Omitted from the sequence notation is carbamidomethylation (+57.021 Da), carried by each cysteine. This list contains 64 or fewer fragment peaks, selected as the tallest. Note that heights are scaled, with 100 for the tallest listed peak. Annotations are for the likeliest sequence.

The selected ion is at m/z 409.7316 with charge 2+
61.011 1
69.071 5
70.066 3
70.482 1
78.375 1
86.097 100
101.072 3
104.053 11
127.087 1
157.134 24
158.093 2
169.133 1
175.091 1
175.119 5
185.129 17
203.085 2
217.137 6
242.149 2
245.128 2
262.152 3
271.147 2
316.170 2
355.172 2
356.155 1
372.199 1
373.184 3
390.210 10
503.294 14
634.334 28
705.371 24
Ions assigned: 86.097 immonium L/I, 101.072 immonium Q, 104.053 immonium M, 157.134 a2, 158.093 y1-NH3, 175.091 int. AM-CO, 175.119 y1, 185.129 b2, 203.085 int. AM, 242.149 int. IQ, 245.128 y2-NH3, 262.152 y2, 316.170 b3, 372.199 y3-H2O, 373.184 y3-NH3, 390.210 y3, 503.294 y4, 634.334 y5, 705.371 y6
Best candidate: IAMIQSR [99%]
Modified residues: none; Monoisotopic mass: 817.4480 Da; Precursor mass error: +0.8 ppm; Share of listed intensity explained: 91%

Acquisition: The runs appear to be proteomic (1 µg total) injections of what may be sand samples, possibly extracted with acetic acid. They fall into two groups (e1 and e2) with three runs each. The protease here was trypsin. Fragmentation by HCD.